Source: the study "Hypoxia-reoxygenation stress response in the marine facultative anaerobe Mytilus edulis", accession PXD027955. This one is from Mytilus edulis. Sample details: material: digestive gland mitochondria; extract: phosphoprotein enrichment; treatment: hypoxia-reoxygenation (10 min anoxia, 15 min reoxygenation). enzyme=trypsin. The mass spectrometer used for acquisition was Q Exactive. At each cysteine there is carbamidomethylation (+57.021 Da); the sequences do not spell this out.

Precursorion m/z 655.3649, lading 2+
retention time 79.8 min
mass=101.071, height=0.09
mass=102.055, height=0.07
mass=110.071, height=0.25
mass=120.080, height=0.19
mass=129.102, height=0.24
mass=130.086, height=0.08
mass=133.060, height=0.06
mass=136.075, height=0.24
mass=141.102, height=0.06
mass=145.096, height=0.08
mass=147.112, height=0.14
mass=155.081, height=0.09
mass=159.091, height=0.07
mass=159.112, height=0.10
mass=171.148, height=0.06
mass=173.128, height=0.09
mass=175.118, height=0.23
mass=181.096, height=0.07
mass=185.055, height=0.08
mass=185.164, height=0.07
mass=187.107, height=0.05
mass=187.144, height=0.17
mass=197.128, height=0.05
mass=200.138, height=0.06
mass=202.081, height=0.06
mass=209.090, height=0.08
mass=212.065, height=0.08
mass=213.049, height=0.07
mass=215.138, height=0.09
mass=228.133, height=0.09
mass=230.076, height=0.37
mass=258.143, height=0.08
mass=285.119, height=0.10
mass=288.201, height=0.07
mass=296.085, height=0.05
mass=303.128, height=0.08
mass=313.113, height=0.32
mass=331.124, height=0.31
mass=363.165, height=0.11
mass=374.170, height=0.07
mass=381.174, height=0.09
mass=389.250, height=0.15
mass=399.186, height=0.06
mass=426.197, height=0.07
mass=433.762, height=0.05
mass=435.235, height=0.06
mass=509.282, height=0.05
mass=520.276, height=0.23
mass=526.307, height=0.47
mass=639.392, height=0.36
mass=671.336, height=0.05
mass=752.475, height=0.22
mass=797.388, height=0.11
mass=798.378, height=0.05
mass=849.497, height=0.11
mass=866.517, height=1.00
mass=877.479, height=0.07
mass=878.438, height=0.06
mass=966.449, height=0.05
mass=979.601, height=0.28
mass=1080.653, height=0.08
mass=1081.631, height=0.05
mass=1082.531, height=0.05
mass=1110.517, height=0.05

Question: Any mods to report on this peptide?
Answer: No, nothing to report.

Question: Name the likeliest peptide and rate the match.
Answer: DNTINLIHTLR (0.99)

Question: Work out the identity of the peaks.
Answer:
110.071	imm(H)
175.118	y1
187.144	int. TI-CO
197.128	int. TI-H2O
200.138	int. IN-CO
202.081	a2
212.065	b2-H2O
213.049	b2-NH3
215.138	int. TI
228.133	int. IN
230.076	b2
288.201	y2
303.128	a3
313.113	b3-H2O
331.124	b3
389.250	y3
426.197	b4-H2O
433.762	y7 2+
509.282	y4-NH3
526.307	y4
639.392	y5
671.336	b6
752.475	y6
849.497	y7-NH3
866.517	y7
979.601	y8
1080.653	y9

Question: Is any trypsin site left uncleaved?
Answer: No, none.

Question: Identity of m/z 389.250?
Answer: The ion y3 gives the peak at m/z 389.250; it corresponds to the last 3 residues (TLR), charge 1+.

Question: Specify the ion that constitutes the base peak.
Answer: At m/z 866.517 the ion is y7, which denotes the last 7 residues (NLIHTLR), charge 1+.